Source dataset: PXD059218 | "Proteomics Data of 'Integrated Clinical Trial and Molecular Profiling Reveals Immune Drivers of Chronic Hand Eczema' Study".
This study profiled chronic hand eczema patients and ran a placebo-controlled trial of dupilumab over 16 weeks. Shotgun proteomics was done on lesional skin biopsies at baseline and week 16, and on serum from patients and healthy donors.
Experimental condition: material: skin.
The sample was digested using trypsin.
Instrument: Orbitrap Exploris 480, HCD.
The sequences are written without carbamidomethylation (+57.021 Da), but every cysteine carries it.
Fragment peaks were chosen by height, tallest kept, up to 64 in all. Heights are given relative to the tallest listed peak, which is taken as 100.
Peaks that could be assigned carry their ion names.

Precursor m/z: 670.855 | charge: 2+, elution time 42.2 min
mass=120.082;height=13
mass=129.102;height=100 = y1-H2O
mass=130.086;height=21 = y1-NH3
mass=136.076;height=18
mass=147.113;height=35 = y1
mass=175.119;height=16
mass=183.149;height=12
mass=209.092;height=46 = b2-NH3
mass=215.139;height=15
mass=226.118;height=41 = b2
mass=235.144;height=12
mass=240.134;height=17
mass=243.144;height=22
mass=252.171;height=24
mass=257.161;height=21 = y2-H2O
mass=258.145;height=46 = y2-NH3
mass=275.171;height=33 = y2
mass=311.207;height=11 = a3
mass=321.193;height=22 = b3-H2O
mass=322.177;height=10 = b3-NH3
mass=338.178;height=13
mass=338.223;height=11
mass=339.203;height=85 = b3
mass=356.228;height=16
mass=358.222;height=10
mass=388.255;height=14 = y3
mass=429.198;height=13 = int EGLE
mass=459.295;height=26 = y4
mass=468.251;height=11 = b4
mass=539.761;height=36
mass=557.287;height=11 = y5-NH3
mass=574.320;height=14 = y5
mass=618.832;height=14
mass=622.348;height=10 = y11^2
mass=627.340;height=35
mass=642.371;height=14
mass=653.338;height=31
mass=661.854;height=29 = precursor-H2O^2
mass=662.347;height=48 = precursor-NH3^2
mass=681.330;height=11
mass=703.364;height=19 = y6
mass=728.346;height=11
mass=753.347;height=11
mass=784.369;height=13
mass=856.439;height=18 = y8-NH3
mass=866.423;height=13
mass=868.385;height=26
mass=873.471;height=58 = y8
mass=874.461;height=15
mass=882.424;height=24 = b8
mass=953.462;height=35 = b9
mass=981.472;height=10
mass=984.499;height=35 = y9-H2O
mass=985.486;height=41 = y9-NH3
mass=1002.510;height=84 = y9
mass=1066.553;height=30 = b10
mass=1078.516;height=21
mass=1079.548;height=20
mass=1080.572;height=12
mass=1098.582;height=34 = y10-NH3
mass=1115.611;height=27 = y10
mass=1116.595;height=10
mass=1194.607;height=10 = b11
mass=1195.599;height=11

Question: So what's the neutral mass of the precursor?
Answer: Mass (neutral) 1339.695 Da, computed as (m/z − 1.00728) × 2.

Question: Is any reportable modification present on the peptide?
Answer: Yes, the peptide is modified: ammonia loss on N1.

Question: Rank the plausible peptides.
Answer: N[Ammonia-loss]KLEGLEDALQK (90%)

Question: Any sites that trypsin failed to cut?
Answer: Total missed: 1 (after K2).

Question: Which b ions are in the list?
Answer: b2, b3, b4, b8, b9, b10 and b11.

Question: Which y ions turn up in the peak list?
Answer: y1, y2, y3, y4, y5, y6, y8, y9, y10 and y11.

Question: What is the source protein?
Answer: Keratin, type II cytoskeletal 6A (KRT6A, P02538), residues 425 to 436; number of other genes with the same peptide: 2.